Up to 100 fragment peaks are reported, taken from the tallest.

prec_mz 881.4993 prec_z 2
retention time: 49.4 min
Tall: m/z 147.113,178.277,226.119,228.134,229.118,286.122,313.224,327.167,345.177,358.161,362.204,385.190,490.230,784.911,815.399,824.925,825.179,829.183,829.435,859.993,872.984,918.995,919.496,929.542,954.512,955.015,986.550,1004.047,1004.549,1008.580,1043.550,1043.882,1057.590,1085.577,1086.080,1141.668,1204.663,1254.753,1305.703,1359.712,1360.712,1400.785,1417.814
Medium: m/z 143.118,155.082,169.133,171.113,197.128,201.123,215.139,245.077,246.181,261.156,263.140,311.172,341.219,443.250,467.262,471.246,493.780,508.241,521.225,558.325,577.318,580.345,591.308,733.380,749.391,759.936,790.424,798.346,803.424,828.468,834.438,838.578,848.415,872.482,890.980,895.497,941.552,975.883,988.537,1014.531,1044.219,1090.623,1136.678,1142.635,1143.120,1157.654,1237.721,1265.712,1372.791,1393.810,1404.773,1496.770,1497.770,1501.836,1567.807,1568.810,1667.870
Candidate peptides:
1. (carb)-SLTYLSILRNPVTNK (prob. 85%)
Modifications: carbamylation on the N-terminus | Chemical formula: C78H132N22O24 | Calculated mass: 1760.9785 Da | Precursor mass error: +3.2 ppm | Intensity explained: 21% | Cleavages seen: 11 of 14 | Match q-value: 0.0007
Marked peaks:
y1: 147.113
b2-H2O: 226.119
y2: 261.156
int(NPV): 311.172
b3-H2O: 327.167
b3: 345.177
y3: 362.204
b4-H2O: 490.230
b4: 508.241
y5: 558.325
y13 2+: 759.936
b7-H2O: 803.424
y7: 828.468
precursor-NH3 2+: 872.984
y8: 941.552
b9: 1090.623
y10: 1141.668
b10: 1204.663
y11-NH3: 1237.721
y11: 1254.753
a12: 1372.791
b12: 1400.785
y12: 1417.814
b13: 1501.836

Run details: Organisms in this study: Homo sapiens and Mus musculus. Recorded for this sample: genotype: JMJD5 catalytically dead mutant. The protease used was trypsin. Mass spectrometer Orbitrap Fusion Lumos, fragmentation HCD.